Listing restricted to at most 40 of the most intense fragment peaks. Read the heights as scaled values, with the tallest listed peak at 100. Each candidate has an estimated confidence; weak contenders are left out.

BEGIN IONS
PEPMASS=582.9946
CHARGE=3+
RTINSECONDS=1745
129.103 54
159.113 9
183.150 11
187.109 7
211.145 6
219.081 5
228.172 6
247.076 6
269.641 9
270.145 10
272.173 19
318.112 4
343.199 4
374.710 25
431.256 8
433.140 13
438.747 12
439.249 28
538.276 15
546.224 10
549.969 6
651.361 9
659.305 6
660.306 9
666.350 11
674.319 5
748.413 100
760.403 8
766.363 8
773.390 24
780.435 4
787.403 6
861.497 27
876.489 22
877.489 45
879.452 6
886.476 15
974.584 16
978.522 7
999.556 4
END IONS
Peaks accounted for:
| m/z | ion |
|---|---|
| 211.145 | b2-NH3 |
| 219.081 | internal DM-CO |
| 228.172 | b2 |
| 247.076 | internal DM |
| 269.641 | y4++ |
| 272.173 | y2 |
| 318.112 | internal DMA |
| 343.199 | b3 |
| 374.710 | y6++ |
| 431.256 | y7++ |
| 433.140 | internal DMAD |
| 538.276 | y4 |
| 549.969 | y14+++ |
| 651.361 | y5 |
| 660.306 | b6 |
| 748.413 | y6 |
| 760.403 | y13++ |
| 773.390 | b7 |
| 861.497 | y7 |
| 886.476 | b8 |
| 974.584 | y8 |
| 999.556 | b9 |
Suggested sequence: VKDMADIILPLHEPR
Probability: 0.99
Modified residues: none; Molecular formula: C78H131N21O22S; Backbone bonds with an ion: 10 of 14; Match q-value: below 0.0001; Protein match: Metallo-beta-lactamase family protein (DVU_2310, Q729P0); Protein's organism: Nitratidesulfovibrio vulgaris

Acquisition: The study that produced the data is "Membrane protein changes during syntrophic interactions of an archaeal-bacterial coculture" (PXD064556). The study's record names Nitratidesulfovibrio vulgaris str. Hildenborough and Methanococcus maripaludis S2. Recorded for this sample: material: whole cells; medium: CCMA medium, anaerobic, 37 °C; time: stationary phase. For digestion, trypsin was used. Instrument = Orbitrap Exploris 480; fragmentation = HCD.